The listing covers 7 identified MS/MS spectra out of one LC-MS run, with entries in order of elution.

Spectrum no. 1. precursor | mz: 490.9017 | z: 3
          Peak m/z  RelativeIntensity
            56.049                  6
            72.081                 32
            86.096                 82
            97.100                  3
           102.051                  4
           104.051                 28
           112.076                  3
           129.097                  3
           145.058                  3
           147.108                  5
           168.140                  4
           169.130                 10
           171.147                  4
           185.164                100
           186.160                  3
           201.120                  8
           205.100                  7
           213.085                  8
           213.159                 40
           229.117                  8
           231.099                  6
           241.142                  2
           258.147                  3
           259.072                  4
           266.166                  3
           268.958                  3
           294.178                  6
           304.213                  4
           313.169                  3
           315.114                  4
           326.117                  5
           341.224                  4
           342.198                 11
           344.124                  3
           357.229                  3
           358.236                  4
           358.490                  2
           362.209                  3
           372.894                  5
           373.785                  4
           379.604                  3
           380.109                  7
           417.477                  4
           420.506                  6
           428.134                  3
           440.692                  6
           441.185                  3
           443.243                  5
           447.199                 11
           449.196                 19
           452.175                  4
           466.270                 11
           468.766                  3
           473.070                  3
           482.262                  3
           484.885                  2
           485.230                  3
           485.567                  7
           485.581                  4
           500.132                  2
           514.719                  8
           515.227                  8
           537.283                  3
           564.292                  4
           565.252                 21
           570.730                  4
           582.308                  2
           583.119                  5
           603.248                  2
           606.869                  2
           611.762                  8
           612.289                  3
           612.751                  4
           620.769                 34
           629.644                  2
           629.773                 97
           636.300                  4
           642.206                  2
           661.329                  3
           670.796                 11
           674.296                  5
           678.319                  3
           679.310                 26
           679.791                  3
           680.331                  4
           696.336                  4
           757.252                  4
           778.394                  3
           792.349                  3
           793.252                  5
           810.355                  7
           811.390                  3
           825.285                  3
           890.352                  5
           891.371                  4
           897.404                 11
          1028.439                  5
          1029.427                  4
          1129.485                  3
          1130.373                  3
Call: LVETMSNDDYRK - very strong
Mods: none
Chemical formula: C61H99N17O23S
Precursor mass error: +0.8 ppm
Explained intensity: 64%
From protein: NADP-dependent oxidoreductase domain-containing protein (L484_022319, W9QJ44)
Position in protein: 223-234
Stretches of unproven order: Y10-K12
Assignments:
72.081: V immonium
86.096: L/I immonium
104.051: M immonium
185.164: a2
213.085: int(ET-H2O)
213.159: b2
229.117: int(VE)
231.099: int(ET)
342.198: b3
440.692: y7-NH3²⁺
443.243: b4
466.270: y3
485.230: parent-NH3³⁺
514.719: y8²⁺
565.252: y9²⁺
620.769: y10-H2O²⁺
629.773: y10²⁺
661.329: b6
670.796: y11-NH3²⁺
678.319: y5-H2O
679.310: y11²⁺
696.336: y5
792.349: y6-H2O
897.404: y7
1028.439: y8
1129.485: y9

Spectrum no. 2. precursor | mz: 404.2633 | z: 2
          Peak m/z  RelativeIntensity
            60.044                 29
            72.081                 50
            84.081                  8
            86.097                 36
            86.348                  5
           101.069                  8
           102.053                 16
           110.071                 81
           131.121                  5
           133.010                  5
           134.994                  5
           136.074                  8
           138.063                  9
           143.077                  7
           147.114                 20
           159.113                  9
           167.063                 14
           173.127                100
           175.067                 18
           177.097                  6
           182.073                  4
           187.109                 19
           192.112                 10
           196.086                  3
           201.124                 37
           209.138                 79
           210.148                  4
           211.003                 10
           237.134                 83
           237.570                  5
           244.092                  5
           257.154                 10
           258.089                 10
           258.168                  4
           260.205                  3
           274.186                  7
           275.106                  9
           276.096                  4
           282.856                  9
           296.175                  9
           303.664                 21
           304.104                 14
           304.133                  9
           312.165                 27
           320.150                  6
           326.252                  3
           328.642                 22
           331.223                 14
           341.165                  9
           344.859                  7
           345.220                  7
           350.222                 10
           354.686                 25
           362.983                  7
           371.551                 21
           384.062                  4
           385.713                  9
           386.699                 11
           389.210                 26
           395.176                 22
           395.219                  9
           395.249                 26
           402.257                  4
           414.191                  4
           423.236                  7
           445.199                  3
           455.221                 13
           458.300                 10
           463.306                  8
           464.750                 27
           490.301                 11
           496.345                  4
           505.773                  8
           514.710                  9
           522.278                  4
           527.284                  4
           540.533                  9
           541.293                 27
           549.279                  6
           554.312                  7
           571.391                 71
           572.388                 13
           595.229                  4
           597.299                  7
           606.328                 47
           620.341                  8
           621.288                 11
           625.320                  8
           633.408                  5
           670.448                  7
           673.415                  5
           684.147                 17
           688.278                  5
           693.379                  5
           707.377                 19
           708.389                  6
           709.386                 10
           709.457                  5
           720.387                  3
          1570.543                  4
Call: HVLLAVR - very strong
Mods: none
Chemical formula: C37H66N12O8
Precursor mass error: -0.8 ppm
Explained intensity: 30%
Stretches of unproven order: none
Assignments:
72.081: V immonium
86.097: L/I immonium
110.071: H immonium
209.138: a2
237.134: b2
274.186: y2
345.220: y3
350.222: b3
458.300: y4
463.306: b4
571.391: y5
633.408: b6
670.448: y6

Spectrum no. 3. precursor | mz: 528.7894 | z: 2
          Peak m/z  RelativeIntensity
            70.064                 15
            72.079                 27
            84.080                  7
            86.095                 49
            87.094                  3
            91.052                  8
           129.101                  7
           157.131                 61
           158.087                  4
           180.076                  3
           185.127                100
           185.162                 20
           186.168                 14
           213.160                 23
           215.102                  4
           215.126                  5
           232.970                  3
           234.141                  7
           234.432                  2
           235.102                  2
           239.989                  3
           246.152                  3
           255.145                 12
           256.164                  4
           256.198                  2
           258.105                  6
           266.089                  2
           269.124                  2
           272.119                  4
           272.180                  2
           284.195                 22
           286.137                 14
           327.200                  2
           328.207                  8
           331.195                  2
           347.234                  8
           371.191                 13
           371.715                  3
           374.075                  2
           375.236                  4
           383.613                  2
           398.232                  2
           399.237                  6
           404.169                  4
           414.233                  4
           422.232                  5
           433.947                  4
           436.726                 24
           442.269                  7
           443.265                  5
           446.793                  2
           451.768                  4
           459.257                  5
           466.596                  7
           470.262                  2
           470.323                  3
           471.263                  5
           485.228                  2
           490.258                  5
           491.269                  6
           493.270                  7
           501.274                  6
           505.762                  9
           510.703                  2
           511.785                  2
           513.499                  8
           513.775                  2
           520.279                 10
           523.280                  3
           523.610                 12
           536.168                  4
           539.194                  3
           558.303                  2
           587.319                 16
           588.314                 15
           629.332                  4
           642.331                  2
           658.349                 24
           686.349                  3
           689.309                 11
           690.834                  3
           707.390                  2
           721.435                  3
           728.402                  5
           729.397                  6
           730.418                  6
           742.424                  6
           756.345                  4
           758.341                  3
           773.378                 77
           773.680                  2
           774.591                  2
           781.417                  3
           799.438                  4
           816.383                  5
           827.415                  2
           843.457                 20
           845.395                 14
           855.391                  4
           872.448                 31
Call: ALVDAPDTVR - very strong
Mods: none
Chemical formula: C45H77N13O16
Precursor mass error: +3.0 ppm
Explained intensity: 57%
Stretches of unproven order: T8-R10
Assignments:
70.064: P immonium
72.079: V immonium
86.095: L/I immonium
157.131: a2
185.127: b2
213.160: int(LV)
215.102: int(VD)
256.198: a3
284.195: b3
286.137: int(VDA)
375.236: y3
436.726: y8²⁺
442.269: a5
470.262: b5
490.258: y4
493.270: y9²⁺
520.279: parent-NH3²⁺
587.319: y5
658.349: y6
756.345: y7-NH3
773.378: y7
872.448: y8
Probable second peptide in the scan: KQAVMAIGVDDQPSK/3 at m/z 529.61, with y3 331.195, y4 459.257, b5 558.303, y6 689.309, b7 742.424, y8 845.395

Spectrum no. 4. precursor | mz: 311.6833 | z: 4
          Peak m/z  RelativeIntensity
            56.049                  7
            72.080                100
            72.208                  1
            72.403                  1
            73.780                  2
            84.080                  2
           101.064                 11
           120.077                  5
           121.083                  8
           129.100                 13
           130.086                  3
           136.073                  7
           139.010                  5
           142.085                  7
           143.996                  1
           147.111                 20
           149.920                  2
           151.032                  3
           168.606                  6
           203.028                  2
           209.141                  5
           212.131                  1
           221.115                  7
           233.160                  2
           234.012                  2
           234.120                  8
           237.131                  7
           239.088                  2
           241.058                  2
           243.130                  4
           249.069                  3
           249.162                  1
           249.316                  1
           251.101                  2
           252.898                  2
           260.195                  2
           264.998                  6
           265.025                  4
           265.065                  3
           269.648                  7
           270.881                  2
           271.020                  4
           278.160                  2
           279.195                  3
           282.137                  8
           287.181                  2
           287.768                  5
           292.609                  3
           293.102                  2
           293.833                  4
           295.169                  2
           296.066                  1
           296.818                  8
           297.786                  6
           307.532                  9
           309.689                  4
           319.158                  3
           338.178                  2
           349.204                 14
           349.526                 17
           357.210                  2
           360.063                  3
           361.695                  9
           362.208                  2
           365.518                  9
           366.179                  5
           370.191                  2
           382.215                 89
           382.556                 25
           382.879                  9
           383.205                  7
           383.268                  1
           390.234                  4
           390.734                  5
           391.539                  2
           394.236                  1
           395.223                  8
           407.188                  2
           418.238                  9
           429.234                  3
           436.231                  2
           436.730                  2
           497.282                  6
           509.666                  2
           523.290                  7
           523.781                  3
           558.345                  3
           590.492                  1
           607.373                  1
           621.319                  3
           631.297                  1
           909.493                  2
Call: VVHELKDYLK - very strong
Mods: none
Chemical formula: C58H94N14O16
Precursor mass error: +5.5 ppm
Explained intensity: 46%
From protein: Pyruvate kinase (L484_023313, W9RWF7)
Position in protein: 298-307
Stretches of unproven order: L5-K6
Assignments:
72.080: V immonium
84.080: K-NH3 immonium
129.100: y1-H2O
130.086: y1-NH3
136.073: Y immonium
147.111: y1
168.606: b3²⁺
209.141: int(VH-CO)
212.131: y3²⁺
237.131: int(VH)
243.130: int(EL)
260.195: y2
269.648: y4²⁺
357.210: int(LKD)
382.215: y9³⁺
390.234: y6²⁺
407.188: int(KDY)
523.290: y8²⁺

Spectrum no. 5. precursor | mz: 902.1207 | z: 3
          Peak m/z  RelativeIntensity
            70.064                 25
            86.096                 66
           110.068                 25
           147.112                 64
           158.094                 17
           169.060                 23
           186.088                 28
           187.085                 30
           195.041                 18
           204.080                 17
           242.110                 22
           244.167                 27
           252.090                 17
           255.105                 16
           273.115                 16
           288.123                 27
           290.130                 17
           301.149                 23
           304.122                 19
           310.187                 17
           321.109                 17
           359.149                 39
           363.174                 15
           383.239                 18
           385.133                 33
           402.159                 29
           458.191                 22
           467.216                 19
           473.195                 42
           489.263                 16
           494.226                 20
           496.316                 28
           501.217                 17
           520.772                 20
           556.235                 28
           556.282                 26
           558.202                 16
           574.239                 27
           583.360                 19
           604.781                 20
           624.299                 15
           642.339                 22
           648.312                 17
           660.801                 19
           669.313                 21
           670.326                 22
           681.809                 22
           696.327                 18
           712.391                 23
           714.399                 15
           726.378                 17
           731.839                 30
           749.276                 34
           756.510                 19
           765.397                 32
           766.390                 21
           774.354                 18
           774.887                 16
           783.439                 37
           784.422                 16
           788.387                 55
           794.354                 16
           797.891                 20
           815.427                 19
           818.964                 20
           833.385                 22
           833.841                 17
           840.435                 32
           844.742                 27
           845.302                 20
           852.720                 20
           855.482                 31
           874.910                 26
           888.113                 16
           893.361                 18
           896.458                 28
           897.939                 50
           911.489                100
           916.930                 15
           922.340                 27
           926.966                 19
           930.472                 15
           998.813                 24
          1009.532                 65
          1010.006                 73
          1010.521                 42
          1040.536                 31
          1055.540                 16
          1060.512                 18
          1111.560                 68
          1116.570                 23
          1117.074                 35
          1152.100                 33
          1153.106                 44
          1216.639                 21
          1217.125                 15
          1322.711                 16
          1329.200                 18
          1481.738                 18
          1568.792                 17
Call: ANSEATLGTYKGDATLAEGAAESLHVK - very strong
Mods: none
Chemical formula: C115H186N32O43
Precursor mass error: +1.9 ppm
Explained intensity: 47%
From protein: Fructose-bisphosphate aldolase (L484_013807, W9R450)
Position in protein: 328-354
Stretches of unproven order: A1-N2, G8-T9, Y10-K11, G12-L16, G19-A20, H25-V26
Assignments:
86.096: L/I immonium
110.068: H immonium
147.112: y1
158.094: a2
169.060: b2-NH3
186.088: b2
255.105: b3-H2O
273.115: b3
301.149: int(KGD)
383.239: y3
385.133: b4-NH3
402.159: b4
473.195: b5
496.316: y4
520.772: y10²⁺
556.235: b6-H2O
556.282: y11²⁺
574.239: b6
583.360: y5
669.313: b7-H2O
681.809: b14-NH3²⁺
712.391: y6
731.839: b15-H2O²⁺
783.439: y7
788.387: b16-H2O²⁺
840.435: y17-NH3²⁺
896.458: parent-NH3³⁺
911.489: y9
916.930: b19-H2O²⁺
930.472: y18²⁺
1009.532: y20²⁺
1040.536: y10
1111.560: y11
1116.570: y22²⁺
1117.074: y22²⁺ 13C
1152.100: y23²⁺
1216.639: y24²⁺
1568.792: y16

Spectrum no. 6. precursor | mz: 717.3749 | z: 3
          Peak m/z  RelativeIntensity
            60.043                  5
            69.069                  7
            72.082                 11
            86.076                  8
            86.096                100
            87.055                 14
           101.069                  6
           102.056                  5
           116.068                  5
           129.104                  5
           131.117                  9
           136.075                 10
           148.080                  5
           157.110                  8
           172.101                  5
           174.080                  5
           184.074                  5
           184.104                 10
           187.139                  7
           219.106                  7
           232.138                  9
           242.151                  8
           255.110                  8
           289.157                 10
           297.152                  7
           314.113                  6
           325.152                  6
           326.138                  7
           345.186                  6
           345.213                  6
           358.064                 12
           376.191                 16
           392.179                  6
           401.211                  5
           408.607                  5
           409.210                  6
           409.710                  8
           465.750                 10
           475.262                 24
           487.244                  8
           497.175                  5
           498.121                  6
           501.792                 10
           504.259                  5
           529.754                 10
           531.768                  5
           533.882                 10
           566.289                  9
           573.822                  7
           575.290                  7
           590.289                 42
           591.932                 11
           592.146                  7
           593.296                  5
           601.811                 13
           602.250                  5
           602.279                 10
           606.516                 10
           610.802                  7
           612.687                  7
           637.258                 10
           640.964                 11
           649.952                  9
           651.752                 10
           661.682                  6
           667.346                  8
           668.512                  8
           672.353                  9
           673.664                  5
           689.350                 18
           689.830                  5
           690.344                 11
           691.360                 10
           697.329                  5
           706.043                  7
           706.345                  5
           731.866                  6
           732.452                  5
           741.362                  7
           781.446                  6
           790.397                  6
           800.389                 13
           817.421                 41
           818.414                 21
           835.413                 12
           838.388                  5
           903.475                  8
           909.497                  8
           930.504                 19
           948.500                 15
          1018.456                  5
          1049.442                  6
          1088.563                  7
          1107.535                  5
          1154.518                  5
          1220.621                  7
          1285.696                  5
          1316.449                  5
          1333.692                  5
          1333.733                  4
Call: SDLKDLYINSAIQVDVSGGR - very strong
Mods: none
Chemical formula: C92H152N26O33
Precursor mass error: +0.6 ppm
Explained intensity: 50%
From protein: 40S ribosomal protein S7 (L484_019950, W9R7J6)
Position in protein: 39-58
Stretches of unproven order: S1-L6, G19-R20
Assignments:
60.043: a1
72.082: V immonium
86.096: L/I immonium
87.055: N immonium
101.069: Q immonium
136.075: Y immonium
232.138: y2
242.151: int(IQ)
289.157: y3
345.186: y7²⁺
376.191: y4
392.179: int(DLY)
409.210: y8²⁺
465.750: y9²⁺
475.262: y5
531.768: b9²⁺
566.289: b10-H2O²⁺
575.290: b10²⁺
590.289: y6
593.296: y12-NH3²⁺
601.811: y12²⁺
610.802: b11²⁺
667.346: b12²⁺
672.353: b6
689.350: y7
800.389: y8-NH3
817.421: y8
835.413: b7
930.504: y9
948.500: b8
1088.563: y11
1220.621: b11
1333.692: b12

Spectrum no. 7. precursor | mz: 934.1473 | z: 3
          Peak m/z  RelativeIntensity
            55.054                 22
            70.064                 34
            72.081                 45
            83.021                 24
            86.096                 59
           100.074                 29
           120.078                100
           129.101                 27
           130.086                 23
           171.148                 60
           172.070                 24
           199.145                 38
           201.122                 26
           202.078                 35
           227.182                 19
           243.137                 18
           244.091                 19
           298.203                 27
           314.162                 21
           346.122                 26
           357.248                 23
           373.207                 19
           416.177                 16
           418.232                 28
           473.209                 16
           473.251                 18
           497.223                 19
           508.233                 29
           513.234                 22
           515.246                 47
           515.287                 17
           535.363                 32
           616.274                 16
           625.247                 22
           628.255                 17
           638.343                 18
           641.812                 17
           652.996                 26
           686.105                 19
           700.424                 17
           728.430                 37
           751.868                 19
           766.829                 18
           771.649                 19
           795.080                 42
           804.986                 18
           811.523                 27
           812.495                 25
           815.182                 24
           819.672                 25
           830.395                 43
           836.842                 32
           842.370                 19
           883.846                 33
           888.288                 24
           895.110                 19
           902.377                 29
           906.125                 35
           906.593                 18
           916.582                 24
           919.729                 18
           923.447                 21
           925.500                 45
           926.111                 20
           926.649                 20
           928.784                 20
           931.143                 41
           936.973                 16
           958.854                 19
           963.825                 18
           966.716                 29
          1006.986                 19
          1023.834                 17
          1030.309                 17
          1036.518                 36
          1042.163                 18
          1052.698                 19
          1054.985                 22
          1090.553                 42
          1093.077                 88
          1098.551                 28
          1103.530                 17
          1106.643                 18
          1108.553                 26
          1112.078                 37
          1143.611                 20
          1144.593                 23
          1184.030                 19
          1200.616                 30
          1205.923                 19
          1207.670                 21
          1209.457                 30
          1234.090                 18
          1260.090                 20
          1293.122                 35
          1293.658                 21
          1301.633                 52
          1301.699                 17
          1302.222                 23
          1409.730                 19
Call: VVDSNTLTVAFDETTTLEDVDKLFK - strong
Mods: none
Chemical formula: C124H198N28O45
Precursor mass error: +4.8 ppm
Explained intensity: 23%
From protein: Glycine cleavage system P protein (L484_019506, W9RBP3)
Position in protein: 497-521
Stretches of unproven order: D3-S4, T8-E13, T16-D21, K22-K25
Assignments:
72.081: V immonium
86.096: L/I immonium
130.086: y1-NH3
171.148: a2
199.145: b2
416.177: int(VDSN)
515.246: b5
535.363: y4
1036.518: y18²⁺
1093.077: y19²⁺
1143.611: y20²⁺
1200.616: y21²⁺
1207.670: y10
1293.122: y23-NH3²⁺
1301.633: y23²⁺
1409.730: y12

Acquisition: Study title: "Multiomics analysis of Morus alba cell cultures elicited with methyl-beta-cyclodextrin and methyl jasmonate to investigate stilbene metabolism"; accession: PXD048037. Species: Morus alba. The sample: material: suspension culture cells; extract: total protein, phenol extraction, tryptic digest; time: 24 h. The protein sample was treated with trypsin for digestion. The peptide ions were fragmented by CID; the mass spectrometer was 6550 iFunnel Q-TOF LC/MS.